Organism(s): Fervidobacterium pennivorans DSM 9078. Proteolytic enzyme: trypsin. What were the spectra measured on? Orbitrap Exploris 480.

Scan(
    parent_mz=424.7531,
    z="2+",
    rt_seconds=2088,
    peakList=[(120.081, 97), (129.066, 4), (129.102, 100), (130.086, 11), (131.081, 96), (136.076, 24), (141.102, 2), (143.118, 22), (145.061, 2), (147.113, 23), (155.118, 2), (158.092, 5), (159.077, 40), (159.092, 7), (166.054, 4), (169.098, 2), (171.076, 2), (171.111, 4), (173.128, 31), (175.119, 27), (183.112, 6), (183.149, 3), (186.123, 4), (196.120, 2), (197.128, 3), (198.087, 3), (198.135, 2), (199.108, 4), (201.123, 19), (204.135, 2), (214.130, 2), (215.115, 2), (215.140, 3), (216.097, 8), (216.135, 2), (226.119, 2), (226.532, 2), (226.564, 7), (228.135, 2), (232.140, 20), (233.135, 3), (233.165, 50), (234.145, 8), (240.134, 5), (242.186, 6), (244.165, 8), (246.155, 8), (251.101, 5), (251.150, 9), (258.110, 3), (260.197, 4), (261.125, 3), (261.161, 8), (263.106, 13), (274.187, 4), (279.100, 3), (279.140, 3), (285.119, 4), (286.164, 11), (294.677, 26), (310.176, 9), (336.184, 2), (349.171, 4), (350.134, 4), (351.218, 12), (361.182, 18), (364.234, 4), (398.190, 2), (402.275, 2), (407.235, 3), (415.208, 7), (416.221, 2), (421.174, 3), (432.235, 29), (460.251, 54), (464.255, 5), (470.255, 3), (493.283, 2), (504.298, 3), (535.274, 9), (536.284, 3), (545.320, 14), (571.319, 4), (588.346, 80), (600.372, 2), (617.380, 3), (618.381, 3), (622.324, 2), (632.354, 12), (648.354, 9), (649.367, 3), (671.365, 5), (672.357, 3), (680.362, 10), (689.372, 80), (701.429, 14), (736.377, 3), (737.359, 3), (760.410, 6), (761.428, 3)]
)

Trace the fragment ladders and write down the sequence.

Precursor m/z 424.7531, charge 2+, neutral mass 847.492 Da.

Take water plus a proton (19.018) as the start and read the y series from the C-terminus:
y1 175.119: +156.101 = R
y2 232.140: +57.021 = G
y3 361.182: +129.042 = E
y4 460.251: +99.069 = V
y5 588.346: +128.095 = K
y6 701.429: +113.083 = L/I
Last y ion to MH+: 147.07 = F

So the match is FLKVEGR, and its mass works out to 847.492 Da. Caveat: nothing in these steps tells L from I.

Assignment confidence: 0.99
Fragment annotation: imm(F) = 120.081, y1-NH3 = 158.092, y1 = 175.119, y2-H2O = 214.130, y2-NH3 = 215.115, y2 = 232.140, a2 = 233.165, b2 = 261.161, y5-NH3²⁺ = 286.164, y5²⁺ = 294.677, y6²⁺ = 351.218, y3 = 361.182, y4 = 460.251, y5-NH3 = 571.319, y5 = 588.346, y6 = 701.429